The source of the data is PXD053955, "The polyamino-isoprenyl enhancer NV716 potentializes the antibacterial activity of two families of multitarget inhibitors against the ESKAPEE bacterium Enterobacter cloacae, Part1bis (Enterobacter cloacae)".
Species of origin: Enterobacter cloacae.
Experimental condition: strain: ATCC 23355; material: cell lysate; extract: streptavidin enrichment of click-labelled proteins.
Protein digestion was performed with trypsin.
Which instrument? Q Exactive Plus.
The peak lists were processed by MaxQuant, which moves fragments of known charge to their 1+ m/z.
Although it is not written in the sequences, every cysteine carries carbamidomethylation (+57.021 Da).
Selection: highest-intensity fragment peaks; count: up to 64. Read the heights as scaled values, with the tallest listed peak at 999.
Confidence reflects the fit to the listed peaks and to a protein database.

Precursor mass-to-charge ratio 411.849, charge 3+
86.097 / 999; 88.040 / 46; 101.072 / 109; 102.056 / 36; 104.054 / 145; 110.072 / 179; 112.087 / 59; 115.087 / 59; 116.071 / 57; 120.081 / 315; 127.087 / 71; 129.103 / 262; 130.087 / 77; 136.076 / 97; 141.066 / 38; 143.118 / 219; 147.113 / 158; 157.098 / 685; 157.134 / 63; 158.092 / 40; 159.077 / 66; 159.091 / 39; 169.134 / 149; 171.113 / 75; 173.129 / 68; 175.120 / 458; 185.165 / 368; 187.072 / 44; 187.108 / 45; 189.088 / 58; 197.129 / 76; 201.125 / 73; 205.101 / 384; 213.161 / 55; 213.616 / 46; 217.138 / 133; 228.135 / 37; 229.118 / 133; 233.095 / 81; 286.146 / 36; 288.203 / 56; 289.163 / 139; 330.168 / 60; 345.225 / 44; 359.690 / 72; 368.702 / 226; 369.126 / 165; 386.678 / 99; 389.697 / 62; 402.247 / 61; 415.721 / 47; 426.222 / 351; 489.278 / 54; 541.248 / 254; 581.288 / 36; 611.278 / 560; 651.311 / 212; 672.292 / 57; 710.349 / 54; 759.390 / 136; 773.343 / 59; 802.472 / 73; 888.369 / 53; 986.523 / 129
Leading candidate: TMLDTMN(deam)HGGR (prob. 99%)
PTMs: deamidation on N7 | Elemental formula: C48H80N16O18S2 | Theoretical neutral mass: 1232.5278 Da | Backbone bonds with an ion: 8 of 10 | From protein: L-threonine 3-dehydrogenase (tdh, A0A157GTI6) | Position in protein: 248-258 | Protein's organism: Enterobacter cloacae
Fragment annotation:
imm L/I	86.10
y1	175.12
a2	205.10
y4	426.22
y5	541.25
imm H	110.07
imm M	104.05
y3	289.16
b2	233.10
internal LDT	330.17
imm R-NH3	112.09
y7	773.34
y6	672.29
y8	888.37
y4++	213.62
imm D	88.04
y1-NH3	158.09